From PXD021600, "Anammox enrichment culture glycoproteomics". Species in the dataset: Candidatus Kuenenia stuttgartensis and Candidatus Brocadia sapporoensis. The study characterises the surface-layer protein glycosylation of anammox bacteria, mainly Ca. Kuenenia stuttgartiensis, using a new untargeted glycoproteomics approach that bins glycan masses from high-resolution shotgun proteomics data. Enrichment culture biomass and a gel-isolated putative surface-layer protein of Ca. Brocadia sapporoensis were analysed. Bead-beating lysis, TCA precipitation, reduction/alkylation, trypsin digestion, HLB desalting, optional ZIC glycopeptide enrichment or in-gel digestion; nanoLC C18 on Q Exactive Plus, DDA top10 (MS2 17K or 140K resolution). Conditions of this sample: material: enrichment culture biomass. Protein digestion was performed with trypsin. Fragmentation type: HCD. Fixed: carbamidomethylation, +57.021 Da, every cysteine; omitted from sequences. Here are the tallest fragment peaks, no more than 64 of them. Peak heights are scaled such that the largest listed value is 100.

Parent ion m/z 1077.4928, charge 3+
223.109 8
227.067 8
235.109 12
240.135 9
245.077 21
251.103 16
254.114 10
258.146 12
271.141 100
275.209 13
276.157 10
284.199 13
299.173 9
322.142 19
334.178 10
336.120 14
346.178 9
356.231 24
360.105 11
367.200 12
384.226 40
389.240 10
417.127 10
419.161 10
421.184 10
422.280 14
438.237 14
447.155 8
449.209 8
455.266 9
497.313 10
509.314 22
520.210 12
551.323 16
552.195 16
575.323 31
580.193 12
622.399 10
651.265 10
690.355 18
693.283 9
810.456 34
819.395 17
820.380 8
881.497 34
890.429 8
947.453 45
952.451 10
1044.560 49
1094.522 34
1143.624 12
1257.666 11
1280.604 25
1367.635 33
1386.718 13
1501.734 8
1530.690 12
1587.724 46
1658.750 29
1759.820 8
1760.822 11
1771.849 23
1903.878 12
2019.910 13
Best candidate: VDEDGYLSYAVDGSGNSDENVYAGMLSFKK
How sure: 90%
Modified residues: none; Formula: C140H208N34O52S; Share of listed intensity explained: 29%; Cleavages seen: 13 of 29; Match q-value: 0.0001
Fragment assignments:
275.209: y2
322.142: SYA internal
334.178: GYL internal
336.120: DGY internal
360.105: DED internal
417.127: DEDG internal
422.280: y3
449.209: DGYL internal
509.314: y4
622.399: y5
810.456: y7
881.497: y8
952.451: y18^2+
1044.560: y9
1143.624: y10
1257.666: y11
1386.718: y12
1501.734: y13
1759.820: y16
1760.822: y16 13C
1903.878: y18
Probable co-eluting peptide: NVGILAGYSWFGAEDWIEK (2+), giving b3 271.141, y2 276.157, b4 384.226, y3 389.240, b5 497.313, y4 575.323, y6 819.395, y7 890.429, y8 947.453, y9 1094.522, y10 1280.604, y11 1367.635, y12 1530.690, y13 1587.724, y14 1658.750, y15 1771.849